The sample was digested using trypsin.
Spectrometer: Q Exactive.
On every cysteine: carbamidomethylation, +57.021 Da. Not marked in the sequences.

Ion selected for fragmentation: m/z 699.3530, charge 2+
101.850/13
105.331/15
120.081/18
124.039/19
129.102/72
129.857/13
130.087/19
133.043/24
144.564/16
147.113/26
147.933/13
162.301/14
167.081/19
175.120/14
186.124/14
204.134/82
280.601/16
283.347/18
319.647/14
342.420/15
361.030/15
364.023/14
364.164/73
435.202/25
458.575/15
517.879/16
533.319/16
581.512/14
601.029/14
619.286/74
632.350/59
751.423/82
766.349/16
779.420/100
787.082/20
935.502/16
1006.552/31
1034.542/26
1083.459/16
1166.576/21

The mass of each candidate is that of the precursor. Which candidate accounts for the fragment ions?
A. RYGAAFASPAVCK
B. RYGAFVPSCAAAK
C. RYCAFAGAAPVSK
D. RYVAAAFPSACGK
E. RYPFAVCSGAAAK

Candidate D: RYVAAAFPSACGK. In terms of matched b and y ions, the counts are 1 for A, 1 for B, 1 for C, 9 for D and 1 for E.

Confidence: confident
Fragment annotation: 779.420 is b7; 204.134 is y2; 751.423 is a7; 619.286 is y6; 364.164 is y3; 129.102 is y1-H2O; 632.350 is b6; 1006.552 is a10; 1034.542 is b10; 147.113 is y1; 435.202 is y4; 133.043 is immonium C(cam); 130.087 is y1-NH3; 120.081 is immonium F; 766.349 is y7; 186.124 is y2-H2O